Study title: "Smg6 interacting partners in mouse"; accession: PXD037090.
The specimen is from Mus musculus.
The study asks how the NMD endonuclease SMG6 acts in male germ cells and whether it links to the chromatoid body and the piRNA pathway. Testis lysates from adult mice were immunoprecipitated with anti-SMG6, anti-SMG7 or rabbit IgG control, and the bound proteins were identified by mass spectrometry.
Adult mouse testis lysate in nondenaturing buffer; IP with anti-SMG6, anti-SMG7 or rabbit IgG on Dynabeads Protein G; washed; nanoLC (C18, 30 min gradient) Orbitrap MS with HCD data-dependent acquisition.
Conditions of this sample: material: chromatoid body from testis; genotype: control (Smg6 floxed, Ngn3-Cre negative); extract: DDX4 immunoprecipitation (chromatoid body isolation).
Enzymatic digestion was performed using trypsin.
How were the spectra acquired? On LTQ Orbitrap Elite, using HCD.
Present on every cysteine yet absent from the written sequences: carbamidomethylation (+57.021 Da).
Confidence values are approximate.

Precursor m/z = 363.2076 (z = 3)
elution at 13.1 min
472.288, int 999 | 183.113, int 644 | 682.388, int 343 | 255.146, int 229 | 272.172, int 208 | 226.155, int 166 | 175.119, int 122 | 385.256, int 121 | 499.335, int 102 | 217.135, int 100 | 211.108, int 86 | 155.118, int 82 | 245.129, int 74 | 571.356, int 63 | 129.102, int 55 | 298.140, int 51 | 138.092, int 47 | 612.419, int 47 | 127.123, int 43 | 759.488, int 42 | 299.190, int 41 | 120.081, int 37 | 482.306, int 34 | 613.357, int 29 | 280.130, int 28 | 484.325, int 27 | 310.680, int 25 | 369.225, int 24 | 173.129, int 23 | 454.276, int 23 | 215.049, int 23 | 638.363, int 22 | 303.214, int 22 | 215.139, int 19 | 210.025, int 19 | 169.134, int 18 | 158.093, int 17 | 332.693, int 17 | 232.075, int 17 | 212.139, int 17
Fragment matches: 175.119 y1 +R, 303.214 y2 +K, 499.335 y4 +PV, 612.419 y5 +L, 759.488 y6 +F, 232.075 b2 +AC, 158.093 y1-17, 385.256 y3-17, 482.306 y4-17, 120.081 imm(F)
Shortlist:
  ACPFLPVKR: 0.90
Elemental formula: C50H82N14O11S
Share of listed intensity explained: 14%
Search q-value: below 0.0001
From protein: Intermembrane lipid transfer protein VPS13A (Vps13a, Q5H8C4)
Residues whose order the peaks leave open: A1-C2, P6-V7